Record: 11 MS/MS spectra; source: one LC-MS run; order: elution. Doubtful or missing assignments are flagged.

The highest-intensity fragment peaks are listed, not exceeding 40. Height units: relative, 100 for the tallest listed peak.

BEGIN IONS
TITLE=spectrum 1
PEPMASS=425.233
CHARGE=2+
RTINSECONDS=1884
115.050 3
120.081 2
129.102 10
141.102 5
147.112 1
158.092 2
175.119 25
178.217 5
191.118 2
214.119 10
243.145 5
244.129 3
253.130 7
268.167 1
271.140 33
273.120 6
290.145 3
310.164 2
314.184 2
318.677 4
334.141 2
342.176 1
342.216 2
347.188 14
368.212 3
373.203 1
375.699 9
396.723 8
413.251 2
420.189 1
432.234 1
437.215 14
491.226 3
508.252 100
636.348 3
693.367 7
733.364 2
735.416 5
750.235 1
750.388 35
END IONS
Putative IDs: unassigned

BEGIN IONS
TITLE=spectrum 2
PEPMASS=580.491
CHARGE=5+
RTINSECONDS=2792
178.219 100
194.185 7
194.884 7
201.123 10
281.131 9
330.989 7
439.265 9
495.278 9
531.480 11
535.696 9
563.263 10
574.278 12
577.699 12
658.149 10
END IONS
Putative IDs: no reliable match

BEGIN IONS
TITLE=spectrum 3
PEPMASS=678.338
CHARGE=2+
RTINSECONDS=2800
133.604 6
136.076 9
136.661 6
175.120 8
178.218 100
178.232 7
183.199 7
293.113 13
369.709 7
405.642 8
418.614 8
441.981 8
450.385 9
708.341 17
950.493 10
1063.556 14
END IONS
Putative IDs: {"YEIK[GG]NSFGQR": 0.90}
Molecular formula: C59H90N18O19
Intensity explained: 30%
Stretches of unproven order: Y1-E2, N5-Q9
Labelled peaks:
m/z 136.076: imm Y
m/z 175.120: y1+
m/z 293.113: b2+
m/z 708.341: y6+
m/z 950.493: y7+
m/z 1063.556: y8+

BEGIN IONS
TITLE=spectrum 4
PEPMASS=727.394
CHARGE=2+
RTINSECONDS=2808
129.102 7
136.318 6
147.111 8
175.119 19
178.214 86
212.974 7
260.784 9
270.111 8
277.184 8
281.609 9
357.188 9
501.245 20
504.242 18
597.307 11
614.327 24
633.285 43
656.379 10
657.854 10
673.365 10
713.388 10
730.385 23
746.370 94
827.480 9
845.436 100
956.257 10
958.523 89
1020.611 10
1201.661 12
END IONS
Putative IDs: no reliable match

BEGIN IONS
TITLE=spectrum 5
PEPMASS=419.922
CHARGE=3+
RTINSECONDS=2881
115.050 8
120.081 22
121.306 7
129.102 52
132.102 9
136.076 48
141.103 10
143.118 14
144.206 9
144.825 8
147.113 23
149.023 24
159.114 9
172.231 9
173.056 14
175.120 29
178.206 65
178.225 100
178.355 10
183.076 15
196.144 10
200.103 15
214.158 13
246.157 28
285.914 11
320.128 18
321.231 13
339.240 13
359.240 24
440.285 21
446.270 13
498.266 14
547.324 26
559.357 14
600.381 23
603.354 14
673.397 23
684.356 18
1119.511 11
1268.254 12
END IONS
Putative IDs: no confident match

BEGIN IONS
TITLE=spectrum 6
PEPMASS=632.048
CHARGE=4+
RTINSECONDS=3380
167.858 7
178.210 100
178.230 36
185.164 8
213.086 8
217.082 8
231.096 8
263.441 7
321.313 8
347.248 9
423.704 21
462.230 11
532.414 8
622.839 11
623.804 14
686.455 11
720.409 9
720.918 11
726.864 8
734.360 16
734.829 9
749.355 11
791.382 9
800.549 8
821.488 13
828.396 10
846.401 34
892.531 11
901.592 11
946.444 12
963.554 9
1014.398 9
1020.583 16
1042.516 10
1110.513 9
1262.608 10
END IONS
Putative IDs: {"ASEEAFVKESK[GG]EETPGTEWEK": 0.35, "ASEEAFVK[GG]ESKEETPGTEWEK": 0.25}
Labelled peaks under the best match:
m/z 423.704: y7++
m/z 462.230: y3+
m/z 749.355: y6+
m/z 828.396: y7-H2O+
m/z 846.401: y7+
m/z 1110.513: y18-H2O++

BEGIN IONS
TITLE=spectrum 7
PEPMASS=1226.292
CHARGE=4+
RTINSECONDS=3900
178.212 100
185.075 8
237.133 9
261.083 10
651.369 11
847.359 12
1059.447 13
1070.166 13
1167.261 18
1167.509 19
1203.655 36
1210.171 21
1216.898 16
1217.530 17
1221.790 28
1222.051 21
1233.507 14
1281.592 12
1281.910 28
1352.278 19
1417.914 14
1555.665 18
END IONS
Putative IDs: no peptide assigned

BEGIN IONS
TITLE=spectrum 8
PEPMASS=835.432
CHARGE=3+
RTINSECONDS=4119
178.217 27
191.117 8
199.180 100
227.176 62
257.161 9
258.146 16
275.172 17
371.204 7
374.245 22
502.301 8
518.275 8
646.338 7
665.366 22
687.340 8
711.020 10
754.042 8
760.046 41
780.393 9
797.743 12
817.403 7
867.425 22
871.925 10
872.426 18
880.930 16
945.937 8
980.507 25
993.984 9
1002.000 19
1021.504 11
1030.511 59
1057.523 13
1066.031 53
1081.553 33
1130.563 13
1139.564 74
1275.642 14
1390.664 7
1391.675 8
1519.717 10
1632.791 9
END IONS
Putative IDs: {"ETLNQAETKSKSLESQVENLQK": 0.35}
Labelled peaks:
m/z 257.161: y2-H2O+
m/z 258.146: y2-NH3+
m/z 275.172: y2+
m/z 502.301: y4+
m/z 780.393: b14++
m/z 1002.000: b18++
m/z 1057.523: y9-NH3+

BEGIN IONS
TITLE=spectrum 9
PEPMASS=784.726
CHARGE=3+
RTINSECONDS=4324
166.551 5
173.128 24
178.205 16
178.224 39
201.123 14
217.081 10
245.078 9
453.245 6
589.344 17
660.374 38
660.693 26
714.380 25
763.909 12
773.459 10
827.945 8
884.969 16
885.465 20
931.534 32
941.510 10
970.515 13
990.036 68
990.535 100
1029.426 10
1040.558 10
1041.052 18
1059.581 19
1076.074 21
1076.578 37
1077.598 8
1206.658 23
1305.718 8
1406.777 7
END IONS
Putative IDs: no reliable match

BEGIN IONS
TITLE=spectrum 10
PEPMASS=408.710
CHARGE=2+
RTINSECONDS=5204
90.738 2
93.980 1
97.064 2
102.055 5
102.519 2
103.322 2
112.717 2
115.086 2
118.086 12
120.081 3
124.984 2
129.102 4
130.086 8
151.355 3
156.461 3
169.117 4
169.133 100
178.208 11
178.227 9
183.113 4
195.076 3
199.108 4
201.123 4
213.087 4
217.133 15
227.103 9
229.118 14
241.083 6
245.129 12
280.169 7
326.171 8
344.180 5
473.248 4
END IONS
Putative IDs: none found

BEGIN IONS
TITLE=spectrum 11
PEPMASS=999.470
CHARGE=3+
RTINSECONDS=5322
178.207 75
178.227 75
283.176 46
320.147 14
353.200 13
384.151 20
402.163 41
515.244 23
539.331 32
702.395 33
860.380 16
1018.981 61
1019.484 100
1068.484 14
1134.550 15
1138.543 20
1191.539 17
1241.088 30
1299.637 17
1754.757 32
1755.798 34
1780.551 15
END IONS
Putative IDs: no peptide assigned

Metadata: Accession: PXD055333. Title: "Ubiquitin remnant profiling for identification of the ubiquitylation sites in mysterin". Sample source (organism): Homo sapiens. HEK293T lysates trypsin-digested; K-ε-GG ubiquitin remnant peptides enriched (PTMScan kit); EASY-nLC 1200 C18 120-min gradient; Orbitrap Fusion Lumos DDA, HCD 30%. Recorded for this sample: strain: HEK293T; material: cells; genotype: mysterin wild type overexpression; extract: K-ε-GG ubiquitin remnant peptide enrichment. Proteins were subjected to digestion with trypsin. For these measurements the instrument was Orbitrap Fusion Lumos and fragmentation was done by HCD.